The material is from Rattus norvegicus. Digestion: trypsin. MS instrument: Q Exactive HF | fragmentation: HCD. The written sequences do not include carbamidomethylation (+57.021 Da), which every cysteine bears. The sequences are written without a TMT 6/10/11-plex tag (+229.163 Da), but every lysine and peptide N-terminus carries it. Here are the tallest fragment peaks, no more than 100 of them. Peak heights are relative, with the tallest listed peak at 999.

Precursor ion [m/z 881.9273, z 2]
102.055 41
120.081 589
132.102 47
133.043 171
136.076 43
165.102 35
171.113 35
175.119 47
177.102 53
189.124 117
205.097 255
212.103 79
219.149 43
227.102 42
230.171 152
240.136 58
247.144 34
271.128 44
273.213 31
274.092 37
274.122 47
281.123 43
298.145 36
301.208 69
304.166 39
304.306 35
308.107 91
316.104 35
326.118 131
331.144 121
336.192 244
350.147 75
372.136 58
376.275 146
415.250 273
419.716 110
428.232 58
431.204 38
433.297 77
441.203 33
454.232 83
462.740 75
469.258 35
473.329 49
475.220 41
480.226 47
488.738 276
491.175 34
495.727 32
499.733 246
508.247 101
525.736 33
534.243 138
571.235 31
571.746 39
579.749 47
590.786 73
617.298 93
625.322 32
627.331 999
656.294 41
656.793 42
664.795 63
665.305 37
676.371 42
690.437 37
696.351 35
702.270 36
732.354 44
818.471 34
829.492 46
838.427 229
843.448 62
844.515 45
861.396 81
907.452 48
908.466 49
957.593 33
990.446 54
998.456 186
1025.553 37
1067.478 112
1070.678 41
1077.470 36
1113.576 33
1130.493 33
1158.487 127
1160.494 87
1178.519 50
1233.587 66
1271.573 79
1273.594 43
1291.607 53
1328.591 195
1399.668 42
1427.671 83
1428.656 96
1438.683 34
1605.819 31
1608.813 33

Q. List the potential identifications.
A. ANPDPNCCLGVFGL - 99%

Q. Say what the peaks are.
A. imm. F 120.081 | y1 132.102 | imm. C(cam) 133.043 | y2-18 171.113 | y2 189.124 | tag ion 230.171 | a1 273.213 | b1 301.208 | int GVF 304.166 | int CLG 331.144 | y3 336.192 | int PNC 372.136 | b2 415.250 | int CCLG 491.175 | b4 627.331 | int PNCCLG 702.270 | b6 838.427 | b7 998.456 | a8 1130.493 | b8 1158.487 | b9 1271.573 | b10 1328.591 | a11 1399.668 | b11 1427.671

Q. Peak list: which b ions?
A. b1, b2, b4, b6, b7, b8, b9, b10 and b11.